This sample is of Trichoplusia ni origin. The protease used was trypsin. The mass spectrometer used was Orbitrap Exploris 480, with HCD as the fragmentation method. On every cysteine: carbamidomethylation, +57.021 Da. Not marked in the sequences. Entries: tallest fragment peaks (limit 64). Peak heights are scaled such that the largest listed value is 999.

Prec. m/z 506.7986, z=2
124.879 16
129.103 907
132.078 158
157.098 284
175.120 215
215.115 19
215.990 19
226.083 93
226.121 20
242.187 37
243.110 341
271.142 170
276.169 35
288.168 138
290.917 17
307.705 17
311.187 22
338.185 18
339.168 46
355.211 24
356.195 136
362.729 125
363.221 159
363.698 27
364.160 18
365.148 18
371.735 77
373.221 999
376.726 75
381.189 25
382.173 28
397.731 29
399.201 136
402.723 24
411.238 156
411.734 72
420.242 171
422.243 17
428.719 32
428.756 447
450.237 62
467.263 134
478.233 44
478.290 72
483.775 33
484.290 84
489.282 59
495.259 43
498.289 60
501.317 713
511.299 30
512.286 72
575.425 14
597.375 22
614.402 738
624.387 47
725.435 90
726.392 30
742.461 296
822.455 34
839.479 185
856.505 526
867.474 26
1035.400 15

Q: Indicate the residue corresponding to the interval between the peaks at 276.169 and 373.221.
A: It works out to 97.052, which fits proline (P) (residue mass 97.053).

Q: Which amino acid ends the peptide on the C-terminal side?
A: Arginine, written R.

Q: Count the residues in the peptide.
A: 9 residues.

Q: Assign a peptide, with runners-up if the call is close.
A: GVNQLKPTR
How sure: 99%

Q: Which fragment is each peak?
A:
373.221,y3
129.103,a2
614.402,y5
501.317,y4
856.505,y7
428.756,y7^2
243.110,int. NQ
742.461,y6
157.098,b2
175.120,y1
839.479,y7-NH3
420.242,y7-NH3^2
271.142,b3
363.221,y6-NH3^2
399.201,b4
356.195,y3-NH3
362.729,y6-H2O^2
725.435,y6-NH3
484.290,y4-NH3
371.735,y6^2
512.286,b5
478.290,y8^2
498.289,parent-NH3^2
495.259,b5-NH3
242.187,int. LK
276.169,y2
382.173,b4-NH3
381.189,b4-H2O
355.211,y3-H2O
597.375,y5-NH3
215.115,int. NQ-CO
307.705,y5^2

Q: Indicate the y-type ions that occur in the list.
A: y1, y2, y3, y4, y5, y6, y7 and y8.

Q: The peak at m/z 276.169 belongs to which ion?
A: m/z 276.169 represents y2, namely the last 2 residues (TR), charge 1+.

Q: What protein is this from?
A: Ribosomal protein L15 (LOC113505787, A0A7E5WU94), residues 88 to 96.

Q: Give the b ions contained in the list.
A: b2, b3, b4 and b5.